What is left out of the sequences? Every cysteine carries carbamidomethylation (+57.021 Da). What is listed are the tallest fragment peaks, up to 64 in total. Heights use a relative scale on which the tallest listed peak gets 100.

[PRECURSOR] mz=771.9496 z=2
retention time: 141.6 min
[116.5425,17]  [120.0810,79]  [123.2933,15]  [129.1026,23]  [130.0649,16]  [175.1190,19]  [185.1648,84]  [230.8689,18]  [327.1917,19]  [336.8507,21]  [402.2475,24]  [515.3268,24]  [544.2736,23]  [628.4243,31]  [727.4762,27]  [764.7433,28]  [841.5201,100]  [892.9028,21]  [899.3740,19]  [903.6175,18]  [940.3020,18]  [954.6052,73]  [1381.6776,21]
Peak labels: 175.1190 y1 +R, 402.2475 y3 +NI, 515.3268 y4 +I, 628.4243 y5 +L, 727.4762 y6 +V, 841.5201 y7 +N, 954.6052 y8 +L, 185.1648 a2, 120.0810 F immonium
Possible sequences:
  VLDNFLNVLINIR: 0.99
Mods: none
Molecular formula: C71H119N19O19
Monoisotopic mass: 1541.8930 Da
Mass error: -5.4 ppm
Cleavages seen: 7 of 12
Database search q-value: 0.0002
Source protein: [Pyruvate dehydrogenase (acetyl-transferring)] kinase isozyme 3, mitochondrial (Pdk3, Q922H2)
Location: 104-116
Neutral mass: 1541.885 Da
Stretches of unproven order: V1-F5, N11-I12

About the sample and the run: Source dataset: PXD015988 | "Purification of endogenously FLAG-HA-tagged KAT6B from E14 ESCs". The sample was taken from Mus musculus. Protease used: trypsin. Instrument and fragmentation method: Orbitrap Fusion Lumos, HCD.